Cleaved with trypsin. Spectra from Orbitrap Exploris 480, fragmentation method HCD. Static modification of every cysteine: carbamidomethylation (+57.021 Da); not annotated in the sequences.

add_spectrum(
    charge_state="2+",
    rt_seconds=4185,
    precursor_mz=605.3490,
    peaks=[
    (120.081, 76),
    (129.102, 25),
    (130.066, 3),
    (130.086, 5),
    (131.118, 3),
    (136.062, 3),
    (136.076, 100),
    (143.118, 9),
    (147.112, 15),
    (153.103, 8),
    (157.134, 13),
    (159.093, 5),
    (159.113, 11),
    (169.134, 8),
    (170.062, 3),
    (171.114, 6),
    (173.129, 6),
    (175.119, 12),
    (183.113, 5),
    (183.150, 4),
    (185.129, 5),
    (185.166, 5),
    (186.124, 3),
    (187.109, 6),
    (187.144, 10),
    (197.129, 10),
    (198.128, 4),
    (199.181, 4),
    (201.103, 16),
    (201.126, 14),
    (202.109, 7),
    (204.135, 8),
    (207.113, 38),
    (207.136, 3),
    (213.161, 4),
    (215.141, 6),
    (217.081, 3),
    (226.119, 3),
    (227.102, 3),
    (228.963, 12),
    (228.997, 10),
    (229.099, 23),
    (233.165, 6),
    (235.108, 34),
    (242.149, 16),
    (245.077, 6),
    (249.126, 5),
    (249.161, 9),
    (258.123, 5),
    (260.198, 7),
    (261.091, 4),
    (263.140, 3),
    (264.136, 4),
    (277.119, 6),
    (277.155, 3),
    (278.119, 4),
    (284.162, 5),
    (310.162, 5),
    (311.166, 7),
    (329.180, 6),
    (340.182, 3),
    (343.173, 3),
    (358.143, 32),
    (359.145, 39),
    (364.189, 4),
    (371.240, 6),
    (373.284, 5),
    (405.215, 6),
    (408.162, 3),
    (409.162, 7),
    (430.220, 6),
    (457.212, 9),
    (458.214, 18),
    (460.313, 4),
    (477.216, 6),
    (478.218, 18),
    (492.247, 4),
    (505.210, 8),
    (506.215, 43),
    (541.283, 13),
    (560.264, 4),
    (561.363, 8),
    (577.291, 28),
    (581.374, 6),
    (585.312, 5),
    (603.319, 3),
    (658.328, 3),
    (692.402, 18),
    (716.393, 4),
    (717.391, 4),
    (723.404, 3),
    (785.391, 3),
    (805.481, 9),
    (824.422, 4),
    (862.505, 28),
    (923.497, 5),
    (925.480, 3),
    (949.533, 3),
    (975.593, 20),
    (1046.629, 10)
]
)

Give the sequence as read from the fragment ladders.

The precursor ion at m/z 605.3490 carries charge 2+, so its neutral mass is 1208.683 Da.

y series (read from the C-terminus; start 19.018, water plus a proton):
y1 147.112: +128.094 = K
y2 260.198: +113.086 = L/I
y3 373.284: +113.086 = L/I
y4 460.313: +87.029 = S
y5 561.363: +101.050 = T
y6 692.402: +131.039 = M
y7 805.481: +113.079 = L/I
y8 862.505: +57.024 = G
y9 975.593: +113.088 = L/I
y10 1046.629: +71.036 = A
Final y -> MH+: 163.06 = Y

The b-ion series, read from the N-terminus, with a start of 1.007 (one proton):
b2 235.108: +234.101 = a gap that could be A + Y, or F + S, or H + P
b4 405.215: +170.107 = a gap that could be A + V, or G + L/I

The peptide comes out as YALGIMTSLLK, calculated mass 1208.684 Da. Note that the steps do not separate L from I.

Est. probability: 99%
Identified fragments: 129.102 y1-H2O; 130.086 y1-NH3; 136.076 imm Y; 147.112 y1; 207.113 a2; 235.108 b2; 242.149 internal-ALG; 260.198 y2; 373.284 y3; 405.215 b4; 460.313 y4; 561.363 y5; 692.402 y6; 805.481 y7; 862.505 y8; 975.593 y9; 1046.629 y10